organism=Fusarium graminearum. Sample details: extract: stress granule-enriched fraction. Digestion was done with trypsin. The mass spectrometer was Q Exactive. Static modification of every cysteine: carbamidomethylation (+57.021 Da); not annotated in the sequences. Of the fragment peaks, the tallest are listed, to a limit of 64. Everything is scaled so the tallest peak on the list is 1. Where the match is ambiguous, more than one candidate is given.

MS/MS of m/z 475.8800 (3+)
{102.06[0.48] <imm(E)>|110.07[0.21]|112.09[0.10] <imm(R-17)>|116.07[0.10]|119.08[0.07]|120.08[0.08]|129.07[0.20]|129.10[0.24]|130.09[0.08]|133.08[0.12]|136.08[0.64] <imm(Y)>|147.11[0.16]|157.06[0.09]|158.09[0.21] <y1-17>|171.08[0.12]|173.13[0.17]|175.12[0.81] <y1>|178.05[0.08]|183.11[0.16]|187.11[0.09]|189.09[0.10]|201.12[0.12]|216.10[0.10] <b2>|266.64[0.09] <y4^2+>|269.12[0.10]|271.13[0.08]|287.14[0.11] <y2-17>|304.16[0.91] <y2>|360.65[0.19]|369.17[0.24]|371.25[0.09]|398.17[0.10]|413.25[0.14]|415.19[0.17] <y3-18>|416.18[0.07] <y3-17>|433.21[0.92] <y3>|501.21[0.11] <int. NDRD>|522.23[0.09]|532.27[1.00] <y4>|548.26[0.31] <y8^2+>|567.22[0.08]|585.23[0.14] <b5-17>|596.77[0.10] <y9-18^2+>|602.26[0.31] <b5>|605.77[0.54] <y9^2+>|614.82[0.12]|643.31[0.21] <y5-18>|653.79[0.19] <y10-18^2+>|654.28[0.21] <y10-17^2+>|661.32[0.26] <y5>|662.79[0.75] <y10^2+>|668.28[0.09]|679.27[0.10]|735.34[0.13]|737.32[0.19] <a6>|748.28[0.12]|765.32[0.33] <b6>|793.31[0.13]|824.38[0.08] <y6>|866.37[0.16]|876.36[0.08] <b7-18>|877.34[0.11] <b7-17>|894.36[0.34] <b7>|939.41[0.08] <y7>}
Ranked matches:
1. TNDRDYEVEER - 0.99
PTMs: none
Theoretical neutral mass: 1424.6168 Da
Precursor error: +1.0 ppm
Matched intensity: 71%
Bonds covered: 10 of 10
From protein: BAR domain-containing protein (FUG_LOCUS511780, A0A2H3HMQ9)